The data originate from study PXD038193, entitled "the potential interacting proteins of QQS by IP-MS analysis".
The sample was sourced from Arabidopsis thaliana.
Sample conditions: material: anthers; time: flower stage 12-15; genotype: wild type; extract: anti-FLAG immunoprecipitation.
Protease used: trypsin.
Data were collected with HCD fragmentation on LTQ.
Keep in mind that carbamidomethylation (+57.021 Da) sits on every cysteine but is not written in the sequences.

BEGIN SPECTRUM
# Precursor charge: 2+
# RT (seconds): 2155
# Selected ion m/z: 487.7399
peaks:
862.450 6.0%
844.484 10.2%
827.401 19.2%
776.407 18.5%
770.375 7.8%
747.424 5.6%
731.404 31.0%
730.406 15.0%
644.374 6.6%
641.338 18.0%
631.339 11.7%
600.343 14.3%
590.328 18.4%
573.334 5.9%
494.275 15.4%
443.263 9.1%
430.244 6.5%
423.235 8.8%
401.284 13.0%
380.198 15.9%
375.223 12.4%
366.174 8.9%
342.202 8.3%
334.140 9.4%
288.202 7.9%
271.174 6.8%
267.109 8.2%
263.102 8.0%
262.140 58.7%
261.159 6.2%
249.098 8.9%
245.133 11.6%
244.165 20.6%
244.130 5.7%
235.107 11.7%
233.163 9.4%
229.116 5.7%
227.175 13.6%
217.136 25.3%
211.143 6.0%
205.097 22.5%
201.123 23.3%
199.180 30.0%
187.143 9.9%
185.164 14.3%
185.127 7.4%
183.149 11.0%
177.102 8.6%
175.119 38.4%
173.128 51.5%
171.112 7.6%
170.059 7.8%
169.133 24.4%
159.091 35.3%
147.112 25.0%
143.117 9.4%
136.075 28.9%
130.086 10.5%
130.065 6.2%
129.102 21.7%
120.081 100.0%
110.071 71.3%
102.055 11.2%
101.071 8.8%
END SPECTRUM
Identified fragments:
- y1 +R, 175.119
- y3 +FT, 423.235
- y4 +A, 494.275
- y5 +F, 641.338
- y6 +E, 770.375
- y7 +G, 827.401
- b2 +FG, 205.097
- b3 +E, 334.140
- a2, 177.102
- imm. E, 102.055
- imm. F, 120.081
Proposed peptide: FGEFAFTR
Match confidence: very high, 99%
Elemental formula: C47H63N11O12 | Theoretical neutral mass: 973.4658 Da | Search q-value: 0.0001 | Neutral mass: 973.465 Da | Residues whose order the peaks leave open: F6-T7